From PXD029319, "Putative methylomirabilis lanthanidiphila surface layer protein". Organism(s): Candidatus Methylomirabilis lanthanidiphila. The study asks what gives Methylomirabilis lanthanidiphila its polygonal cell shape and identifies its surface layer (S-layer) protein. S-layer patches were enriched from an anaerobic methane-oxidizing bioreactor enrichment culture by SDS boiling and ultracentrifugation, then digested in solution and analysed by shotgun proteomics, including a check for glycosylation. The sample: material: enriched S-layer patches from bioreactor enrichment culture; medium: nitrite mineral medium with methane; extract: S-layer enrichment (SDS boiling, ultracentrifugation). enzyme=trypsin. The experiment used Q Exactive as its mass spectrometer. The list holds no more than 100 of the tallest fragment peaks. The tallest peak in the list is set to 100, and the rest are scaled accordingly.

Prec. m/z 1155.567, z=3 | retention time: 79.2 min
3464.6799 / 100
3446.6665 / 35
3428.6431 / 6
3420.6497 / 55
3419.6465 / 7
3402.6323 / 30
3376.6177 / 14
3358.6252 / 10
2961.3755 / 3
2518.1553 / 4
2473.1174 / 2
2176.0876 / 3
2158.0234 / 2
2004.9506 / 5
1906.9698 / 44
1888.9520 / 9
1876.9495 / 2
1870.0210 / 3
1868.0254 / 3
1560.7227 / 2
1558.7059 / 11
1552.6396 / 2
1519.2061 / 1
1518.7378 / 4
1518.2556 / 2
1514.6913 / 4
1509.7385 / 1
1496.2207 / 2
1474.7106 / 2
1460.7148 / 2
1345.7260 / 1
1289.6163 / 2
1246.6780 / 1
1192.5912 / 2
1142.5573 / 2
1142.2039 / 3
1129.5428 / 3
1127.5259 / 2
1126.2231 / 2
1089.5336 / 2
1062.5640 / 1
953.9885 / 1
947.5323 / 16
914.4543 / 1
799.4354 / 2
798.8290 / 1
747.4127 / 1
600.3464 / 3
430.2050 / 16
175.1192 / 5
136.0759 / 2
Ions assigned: none
Proposed peptide: not identified